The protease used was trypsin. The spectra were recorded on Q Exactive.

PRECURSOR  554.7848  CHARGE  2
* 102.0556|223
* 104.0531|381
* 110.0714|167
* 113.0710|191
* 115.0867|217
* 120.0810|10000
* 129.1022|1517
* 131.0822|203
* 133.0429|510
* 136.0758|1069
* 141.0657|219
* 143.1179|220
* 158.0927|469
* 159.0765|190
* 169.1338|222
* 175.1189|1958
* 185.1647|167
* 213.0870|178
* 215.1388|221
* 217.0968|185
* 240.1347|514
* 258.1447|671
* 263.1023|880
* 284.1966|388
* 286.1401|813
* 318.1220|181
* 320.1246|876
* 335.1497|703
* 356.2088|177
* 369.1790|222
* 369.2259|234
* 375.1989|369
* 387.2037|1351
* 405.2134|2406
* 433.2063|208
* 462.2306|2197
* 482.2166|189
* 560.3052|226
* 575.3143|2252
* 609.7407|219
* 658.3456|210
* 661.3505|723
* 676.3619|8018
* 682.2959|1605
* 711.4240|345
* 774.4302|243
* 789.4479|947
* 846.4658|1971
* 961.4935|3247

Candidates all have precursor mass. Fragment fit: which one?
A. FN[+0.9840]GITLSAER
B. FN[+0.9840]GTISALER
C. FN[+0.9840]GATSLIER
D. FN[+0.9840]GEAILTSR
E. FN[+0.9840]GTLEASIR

A
Count the b and y ions that match: 11 for A, 7 for B, 6 for C, 6 for D and 7 for E.

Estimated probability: 0.99
Annotated peaks:
102.0556,E immonium
120.0810,F immonium
131.0822,int SA-CO
141.0657,int SA-H2O
158.0927,y1-NH3
159.0765,int SA
175.1189,y1
215.1388,int IT
263.1023,b2
286.1401,int N[+0.9840]GI
320.1246,b3
375.1989,y3
405.2134,a4
433.2063,b4
462.2306,y4
575.3143,y5
658.3456,y6-H2O
676.3619,y6
789.4479,y7
846.4658,y8
961.4935,y9